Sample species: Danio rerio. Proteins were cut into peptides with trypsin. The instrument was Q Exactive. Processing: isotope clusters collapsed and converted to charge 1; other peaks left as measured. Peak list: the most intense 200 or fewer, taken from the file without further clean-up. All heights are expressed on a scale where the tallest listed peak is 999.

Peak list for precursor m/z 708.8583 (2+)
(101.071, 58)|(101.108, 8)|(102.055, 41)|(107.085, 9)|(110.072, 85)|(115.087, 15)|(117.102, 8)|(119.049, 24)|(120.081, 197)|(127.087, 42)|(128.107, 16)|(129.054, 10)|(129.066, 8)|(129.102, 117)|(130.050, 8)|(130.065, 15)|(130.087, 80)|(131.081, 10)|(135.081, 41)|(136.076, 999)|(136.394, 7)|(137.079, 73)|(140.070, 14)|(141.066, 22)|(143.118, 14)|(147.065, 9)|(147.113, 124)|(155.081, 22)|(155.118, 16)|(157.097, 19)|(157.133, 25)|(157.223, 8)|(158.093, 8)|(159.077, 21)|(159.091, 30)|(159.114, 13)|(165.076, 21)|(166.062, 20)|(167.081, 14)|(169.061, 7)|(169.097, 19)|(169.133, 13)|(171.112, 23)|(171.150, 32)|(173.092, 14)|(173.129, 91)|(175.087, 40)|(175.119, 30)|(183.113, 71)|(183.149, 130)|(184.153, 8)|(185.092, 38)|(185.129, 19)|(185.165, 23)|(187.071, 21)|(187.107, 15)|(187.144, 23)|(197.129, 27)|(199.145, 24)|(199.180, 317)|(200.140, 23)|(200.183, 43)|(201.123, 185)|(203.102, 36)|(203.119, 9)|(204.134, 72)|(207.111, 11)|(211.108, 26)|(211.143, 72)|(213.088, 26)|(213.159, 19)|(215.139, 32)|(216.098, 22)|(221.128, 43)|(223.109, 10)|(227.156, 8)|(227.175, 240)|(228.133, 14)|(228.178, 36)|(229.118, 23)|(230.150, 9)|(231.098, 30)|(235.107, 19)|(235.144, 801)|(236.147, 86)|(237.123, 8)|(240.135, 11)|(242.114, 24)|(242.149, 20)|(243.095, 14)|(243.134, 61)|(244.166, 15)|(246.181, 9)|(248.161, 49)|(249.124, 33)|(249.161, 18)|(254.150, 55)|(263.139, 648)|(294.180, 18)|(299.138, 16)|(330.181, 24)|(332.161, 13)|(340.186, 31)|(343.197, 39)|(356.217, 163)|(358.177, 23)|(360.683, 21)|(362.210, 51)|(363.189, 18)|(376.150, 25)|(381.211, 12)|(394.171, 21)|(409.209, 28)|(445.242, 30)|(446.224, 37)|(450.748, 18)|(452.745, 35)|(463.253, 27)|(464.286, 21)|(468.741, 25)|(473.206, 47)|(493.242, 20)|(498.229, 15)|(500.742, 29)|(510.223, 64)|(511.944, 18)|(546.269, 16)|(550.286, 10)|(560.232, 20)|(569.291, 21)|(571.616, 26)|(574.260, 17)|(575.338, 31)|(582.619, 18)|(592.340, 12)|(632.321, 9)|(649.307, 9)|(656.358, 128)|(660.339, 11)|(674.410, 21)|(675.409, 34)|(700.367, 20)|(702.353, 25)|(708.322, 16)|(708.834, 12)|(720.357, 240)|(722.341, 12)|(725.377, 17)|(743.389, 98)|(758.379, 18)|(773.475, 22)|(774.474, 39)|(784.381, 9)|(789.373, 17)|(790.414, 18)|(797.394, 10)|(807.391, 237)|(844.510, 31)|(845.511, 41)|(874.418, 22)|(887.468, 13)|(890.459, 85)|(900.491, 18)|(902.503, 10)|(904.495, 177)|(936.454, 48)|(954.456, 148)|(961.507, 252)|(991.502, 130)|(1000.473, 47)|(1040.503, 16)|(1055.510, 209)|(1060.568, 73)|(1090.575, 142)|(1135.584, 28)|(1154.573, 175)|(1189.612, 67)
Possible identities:
* YVVTFSPLM(ox)DTK (99%)
Mods: oxidation on M9
Elemental formula: C65H101N13O20S
Backbone bonds with an ion: 9 of 11
Taxon: Danio rerio
Observed mass: 1415.702 Da
Residues whose order the peaks leave open: Y1-V2, P7-L8
Peak annotations: 101.108 Imm-K, 120.081 Imm-F, 129.102 y1-H2O, 130.087 y1-NH3, 136.076 Imm-Y, 137.079 Imm-Y isotope, 147.113 y1, 157.097 int SP-CO, 167.081 int SP-H2O, 171.150 int VV-CO, 173.129 int VT-CO, 183.113 int VT-H2O, 183.149 int PL-CO, 184.153 int PL-CO isotope, 185.092 int SP, 199.145 int VV, 201.123 int VT, 207.111 int FS-CO, 211.143 int PL, 221.128 int TF-CO, 230.150 y2-H2O, 235.107 int FS, 235.144 a2, 236.147 a2 isotope, 248.161 y2, 249.124 int TF, 249.161 y2 isotope, 263.139 b2, 332.161 int FSP, 358.177 int PLM(ox), 360.683 y6²⁺, 362.210 b3, 363.189 y3, 376.150 int LM(ox)D, 445.242 b4-H2O, 446.224 y4-CH4SO, 463.253 b4, 473.206 int PLM(ox)D, 510.223 y4, 656.358 y6-CH4SO, 702.353 y6-H2O, 720.357 y6, 743.389 y7-CH4SO, 789.373 y7-H2O, 807.391 y7, 890.459 y8-CH4SO, 936.454 y8-H2O, 954.456 y8, 1055.510 y9, 1090.575 y10-CH4SO, 1154.573 y10